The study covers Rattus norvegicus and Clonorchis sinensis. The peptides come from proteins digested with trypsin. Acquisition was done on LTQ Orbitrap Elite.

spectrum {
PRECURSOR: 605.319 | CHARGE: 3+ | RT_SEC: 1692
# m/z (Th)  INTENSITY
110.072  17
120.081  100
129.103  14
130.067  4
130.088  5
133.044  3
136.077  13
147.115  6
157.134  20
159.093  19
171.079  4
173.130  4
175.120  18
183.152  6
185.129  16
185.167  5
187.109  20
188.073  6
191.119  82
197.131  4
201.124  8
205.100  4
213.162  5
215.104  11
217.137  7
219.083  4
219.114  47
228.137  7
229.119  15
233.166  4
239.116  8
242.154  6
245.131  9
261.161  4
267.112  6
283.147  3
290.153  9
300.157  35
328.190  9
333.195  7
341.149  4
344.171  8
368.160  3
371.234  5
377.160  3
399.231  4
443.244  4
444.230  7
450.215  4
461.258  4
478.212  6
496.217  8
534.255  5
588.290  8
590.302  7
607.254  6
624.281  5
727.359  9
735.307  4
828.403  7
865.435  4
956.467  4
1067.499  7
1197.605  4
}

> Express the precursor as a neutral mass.
1812.935 Da. Working: subtract the proton mass 1.00728 from the m/z, then multiply by 3.

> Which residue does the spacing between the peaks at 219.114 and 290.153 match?
The two peaks differ by 71.039; this matches alanine (A), residue mass 71.037.

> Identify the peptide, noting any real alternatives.
1. AFALDVIQQTHEQWK - very high, 99%

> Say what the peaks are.
110.07 = Imm-H, 120.08 = Imm-F, 129.10 = y1-H2O, 130.09 = y1-NH3, 147.12 = y1, 157.13 = int. AL-CO, 159.09 = Imm-W, 185.13 = int. AL, 185.17 = int. VI-CO, 187.11 = int. DV-CO, 191.12 = a2, 201.12 = int. LD-CO, 213.16 = int. VI, 215.10 = int. DV, 219.11 = b2, 229.12 = int. LD, 239.12 = int. TH, 242.15 = int. IQ, 267.11 = int. HE, 290.15 = b3, 300.16 = int. ALD, 328.19 = int. LDV, 333.20 = y2, 368.16 = int. THE, 399.23 = int. ALDV, 443.24 = y3-H2O, 444.23 = y3-NH3, 461.26 = y3, 496.22 = int. QTHE, 534.26 = y8-NH3^2+, 590.30 = y4, 727.36 = y5, 828.40 = y6, 956.47 = y7, 1067.50 = y8-NH3, 1197.61 = y9

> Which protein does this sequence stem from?
Inorganic pyrophosphatase (CSKR_106142, A0A8T1M7J5, Clonorchis sinensis), residues 232 to 246; number of other genes with the same peptide: 1.

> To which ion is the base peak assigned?
For m/z 120.081, the assignment is Imm-F: the immonium ion of phenylalanine.

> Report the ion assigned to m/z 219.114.
Ion b2 is the peak at m/z 219.114: the first 2 residues (AF), charge 1+.

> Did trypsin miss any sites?
No missed sites.